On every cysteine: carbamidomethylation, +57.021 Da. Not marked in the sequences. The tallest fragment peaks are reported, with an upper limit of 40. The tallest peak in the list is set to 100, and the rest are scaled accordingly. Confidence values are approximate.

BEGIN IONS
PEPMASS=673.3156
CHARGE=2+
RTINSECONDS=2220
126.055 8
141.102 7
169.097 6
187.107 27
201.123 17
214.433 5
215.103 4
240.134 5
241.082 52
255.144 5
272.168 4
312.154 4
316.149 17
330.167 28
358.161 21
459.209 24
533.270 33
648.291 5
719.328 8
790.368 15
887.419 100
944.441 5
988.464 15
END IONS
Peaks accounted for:
- y2, 272.168
- y5, 533.270
- y6, 648.291
- y7, 719.328
- y8, 790.368
- y9, 887.419
- y10, 988.464
- b3, 358.161
- b4, 459.209
- y2-NH3, 255.144
- b2-H2O, 241.082
- a3, 330.167
- int(PA-CO), 141.102
- int(PA), 169.097
- int(DV-CO), 187.107
- int(VT), 201.123
- int(DV), 215.103
- int(PAA), 240.134
- int(DVT), 316.149
Possible identities: {"[Acetyl]-TDVTPAADSSSPR": 0.99}
Mods: acetylation on the N-terminus
Matched intensity: 95%
Neutral mass: 1344.617 Da
Residues the ladder does not order: T1-V3, P12-R13

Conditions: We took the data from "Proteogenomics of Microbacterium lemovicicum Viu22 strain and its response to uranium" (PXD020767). In terms of species, the sample is from Microbacterium sp. LEw-1055. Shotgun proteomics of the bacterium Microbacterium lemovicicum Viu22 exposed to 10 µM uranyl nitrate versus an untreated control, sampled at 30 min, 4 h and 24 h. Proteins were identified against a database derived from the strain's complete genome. The enzyme used for digestion was trypsin. Tandem mass spectra were obtained on Q Exactive HF.